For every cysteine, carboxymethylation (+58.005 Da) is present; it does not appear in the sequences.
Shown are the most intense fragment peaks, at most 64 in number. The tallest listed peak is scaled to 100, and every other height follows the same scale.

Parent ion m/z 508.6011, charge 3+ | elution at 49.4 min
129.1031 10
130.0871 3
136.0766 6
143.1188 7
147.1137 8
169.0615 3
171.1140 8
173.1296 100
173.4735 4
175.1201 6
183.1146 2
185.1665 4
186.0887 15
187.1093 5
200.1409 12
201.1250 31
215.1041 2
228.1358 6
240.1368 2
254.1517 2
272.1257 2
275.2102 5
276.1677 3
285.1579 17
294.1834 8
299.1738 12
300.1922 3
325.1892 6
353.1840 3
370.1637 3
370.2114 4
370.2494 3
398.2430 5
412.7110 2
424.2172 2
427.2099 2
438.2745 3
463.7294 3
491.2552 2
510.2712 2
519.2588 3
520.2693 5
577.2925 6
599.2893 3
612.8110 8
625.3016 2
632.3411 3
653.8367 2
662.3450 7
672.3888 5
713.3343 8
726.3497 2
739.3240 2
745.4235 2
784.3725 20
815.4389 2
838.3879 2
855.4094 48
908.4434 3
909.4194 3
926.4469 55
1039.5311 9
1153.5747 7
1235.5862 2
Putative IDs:
#1 SLVANLAAANCYKK [0.99]
Modified residues: only the fixed ones | Molecular formula: C66H110N18O21S | Calculated mass: 1522.7814 Da | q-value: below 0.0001 | Observed mass: 1522.781 Da | Residues the ladder does not order: S1-L2
Fragment matches: 147.1137 = y1, 275.2102 = y2, 438.2745 = y3, 599.2893 = y4, 713.3343 = y5, 784.3725 = y6, 855.4094 = y7, 926.4469 = y8, 463.7294 = y8^2, 1039.5311 = y9, 520.2693 = y9^2, 1153.5747 = y10, 577.2925 = y10^2, 612.8110 = y11^2, 662.3450 = y12^2, 201.1250 = b2, 300.1922 = b3, 129.1031 = y1-H2O, 130.0871 = y1-NH3, 838.3879 = y7-NH3, 909.4194 = y8-NH3, 653.8367 = y12-NH3^2, 183.1146 = b2-H2O, 173.1296 = a2, 143.1188 = internal VA-CO, 171.1140 = internal VA, 186.0887 = internal AN, 200.1409 = internal NL-CO, 228.1358 = internal NL, 285.1579 = internal VAN, 299.1738 = internal ANL, 370.2114 = internal ANLA, 398.2430 = internal LVAN, 136.0766 = immonium Y

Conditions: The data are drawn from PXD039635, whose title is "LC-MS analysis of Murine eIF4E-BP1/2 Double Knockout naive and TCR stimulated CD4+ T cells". The sample was prepared from Mus musculus. The sample: material: CD4+ T cells. Cleavage enzyme: trypsin. Analysis was carried out on Orbitrap Fusion.